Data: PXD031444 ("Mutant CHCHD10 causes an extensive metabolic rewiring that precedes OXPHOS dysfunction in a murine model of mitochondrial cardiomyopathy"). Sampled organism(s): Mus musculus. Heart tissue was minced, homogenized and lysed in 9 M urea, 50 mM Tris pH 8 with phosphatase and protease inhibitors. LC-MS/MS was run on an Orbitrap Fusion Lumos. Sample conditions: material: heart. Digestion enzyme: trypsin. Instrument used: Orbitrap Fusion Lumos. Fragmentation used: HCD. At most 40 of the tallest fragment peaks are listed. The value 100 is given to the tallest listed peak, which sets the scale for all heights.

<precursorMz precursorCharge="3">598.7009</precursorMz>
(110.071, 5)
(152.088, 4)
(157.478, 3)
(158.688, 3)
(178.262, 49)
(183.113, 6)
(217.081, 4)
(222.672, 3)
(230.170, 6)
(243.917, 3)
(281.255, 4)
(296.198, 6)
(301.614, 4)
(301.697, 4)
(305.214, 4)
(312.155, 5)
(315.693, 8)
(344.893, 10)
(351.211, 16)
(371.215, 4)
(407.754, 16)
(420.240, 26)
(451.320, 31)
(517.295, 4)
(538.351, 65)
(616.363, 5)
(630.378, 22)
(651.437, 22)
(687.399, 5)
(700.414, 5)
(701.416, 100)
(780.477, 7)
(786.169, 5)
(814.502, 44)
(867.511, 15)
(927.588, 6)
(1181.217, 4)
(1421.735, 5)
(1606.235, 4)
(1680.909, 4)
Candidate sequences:
  [+304.2071]-DPLAILSEISK[+304.2071], probability 0.99
PTMs: a TMTpro tag on the N-terminus and a TMTpro tag on K11
Calculated mass: 1793.0795 Da
Precursor mass error: +0.7 ppm
Matched intensity: 64%
Bonds covered: 10 of 10
Protein: Cdc42-interacting protein 4 (Trip10, Q8CJ53)
Species: Mus musculus
Neutral mass: 1793.081 Da
Fragment annotation:
(110.071, 5) <?>
(152.088, 4) <?>
(157.478, 3) <?>
(158.688, 3) <?>
(178.262, 49) <?>
(183.113, 6) <?>
(217.081, 4) <int. SE>
(222.672, 3) <?>
(230.170, 6) <?>
(243.917, 3) <?>
(281.255, 4) <?>
(296.198, 6) <?>
(301.614, 4) <?>
(301.697, 4) <?>
(305.214, 4) <tag ion>
(312.155, 5) <?>
(315.693, 8) <?>
(344.893, 10) <?>
(351.211, 16) <?>
(371.215, 4) <?>
(407.754, 16) <?>
(420.240, 26) <b1>
(451.320, 31) <y1>
(517.295, 4) <b2>
(538.351, 65) <y2>
(616.363, 5) <?>
(630.378, 22) <b3>
(651.437, 22) <y3>
(687.399, 5) <?>
(700.414, 5) <?>
(701.416, 100) <b4>
(780.477, 7) <y4>
(786.169, 5) <?>
(814.502, 44) <b5>
(867.511, 15) <y5>
(927.588, 6) <b6>
(1181.217, 4) <?>
(1421.735, 5) <?>
(1606.235, 4) <?>
(1680.909, 4) <?>